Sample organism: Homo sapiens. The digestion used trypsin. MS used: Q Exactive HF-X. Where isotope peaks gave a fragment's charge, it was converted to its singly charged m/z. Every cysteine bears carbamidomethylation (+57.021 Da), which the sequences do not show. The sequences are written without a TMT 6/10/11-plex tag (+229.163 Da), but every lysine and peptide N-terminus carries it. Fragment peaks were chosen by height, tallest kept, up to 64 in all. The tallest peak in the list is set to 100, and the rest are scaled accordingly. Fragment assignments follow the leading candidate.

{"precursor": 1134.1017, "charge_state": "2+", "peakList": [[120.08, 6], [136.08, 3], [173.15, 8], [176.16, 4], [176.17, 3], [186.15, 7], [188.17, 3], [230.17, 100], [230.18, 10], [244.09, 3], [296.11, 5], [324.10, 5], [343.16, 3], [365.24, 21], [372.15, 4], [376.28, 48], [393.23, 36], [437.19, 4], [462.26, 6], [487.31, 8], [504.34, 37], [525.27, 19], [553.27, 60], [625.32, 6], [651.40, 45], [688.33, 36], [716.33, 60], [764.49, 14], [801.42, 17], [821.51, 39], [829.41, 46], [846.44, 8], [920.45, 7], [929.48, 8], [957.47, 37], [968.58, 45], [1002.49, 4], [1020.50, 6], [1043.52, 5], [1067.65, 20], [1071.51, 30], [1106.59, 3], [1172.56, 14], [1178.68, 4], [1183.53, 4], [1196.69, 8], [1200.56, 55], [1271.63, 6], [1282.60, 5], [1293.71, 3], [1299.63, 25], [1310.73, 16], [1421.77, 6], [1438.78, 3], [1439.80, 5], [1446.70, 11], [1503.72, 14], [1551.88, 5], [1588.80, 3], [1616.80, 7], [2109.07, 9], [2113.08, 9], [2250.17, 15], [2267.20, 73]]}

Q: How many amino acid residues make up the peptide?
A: Residues: 14.

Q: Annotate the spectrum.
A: y1 at 376.28, y2 at 504.34, y3 at 651.40, y4 at 764.49, y5 at 821.51, y6 at 968.58, y7 at 1067.65, y8 at 1196.69, y9 at 1310.73, y10 at 1438.78, y11 at 1551.88, b1 at 393.23, b2 at 553.27, b3 at 716.33, b4 at 829.41, b5 at 957.47, b6 at 1071.51, b7 at 1200.56, b8 at 1299.63, b9 at 1446.70, b10 at 1503.72, b11 at 1616.80, y2-NH3 at 487.31, y8-H2O at 1178.68, y9-NH3 at 1293.71, y10-NH3 at 1421.77, y13-NH3++ at 929.48, b7-NH3 at 1183.53, b8-NH3 at 1282.60, a1 at 365.24, a2 at 525.27, a3 at 688.33, a4 at 801.42, a6 at 1043.52, a7 at 1172.56, a8 at 1271.63, a11 at 1588.80, parent at 2267.20, internal-NE at 244.09, internal-CY-CO at 296.11, internal-CY at 324.10, internal-NEV at 343.16, internal-QNE at 372.15, internal-CYL at 437.19, imm. F at 120.08, imm. Y at 136.08, cleaved tag at 230.17

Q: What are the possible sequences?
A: YCYLQNEVFGLFQK (0.99)

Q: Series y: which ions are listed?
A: y1, y2, y3, y4, y5, y6, y7, y8, y9, y10 and y11.

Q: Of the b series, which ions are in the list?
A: b1, b2, b3, b4, b5, b6, b7, b8, b9, b10 and b11.